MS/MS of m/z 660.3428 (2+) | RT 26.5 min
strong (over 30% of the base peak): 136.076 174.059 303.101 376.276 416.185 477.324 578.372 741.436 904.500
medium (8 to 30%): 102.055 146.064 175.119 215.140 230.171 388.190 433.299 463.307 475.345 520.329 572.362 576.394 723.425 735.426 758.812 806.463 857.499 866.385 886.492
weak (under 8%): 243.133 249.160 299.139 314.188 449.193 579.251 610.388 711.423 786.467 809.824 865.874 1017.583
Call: (+42.01)-MEIYYTTK(+229.16)
Match confidence: 99%
Modified residues: acetylation on the N-terminus and a TMT 6/10/11-plex tag on K8 | Molecular formula: C58[13C]4H95N10[15N]O18S | Precursor mass error: +2.2 ppm | Intensity explained: 77% | Backbone bonds with an ion: 7 of 7 | Precursor neutral mass: 1318.671 Da
Peaks accounted for: y1 376.276 | y2 477.324 | y3 578.372 | y4 741.436 | y5 904.500 | y6 1017.583 | b1 174.059 | b2 303.101 | b3 416.185 | b4 579.251 | y4-H2O 723.425 | y5-H2O 886.492 | a1 146.064 | a3 388.190 | int EI-CO 215.140 | int EI 243.133 | imm. E 102.055 | imm. Y 136.076 | cleaved tag 230.171

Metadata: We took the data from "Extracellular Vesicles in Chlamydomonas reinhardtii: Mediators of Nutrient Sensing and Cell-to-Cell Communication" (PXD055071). Sample species: Chlamydomonas reinhardtii. Sample conditions: material: extracellular vesicles from culture medium. The proteins were cleaved with trypsin. These are HCD spectra acquired on Orbitrap Fusion.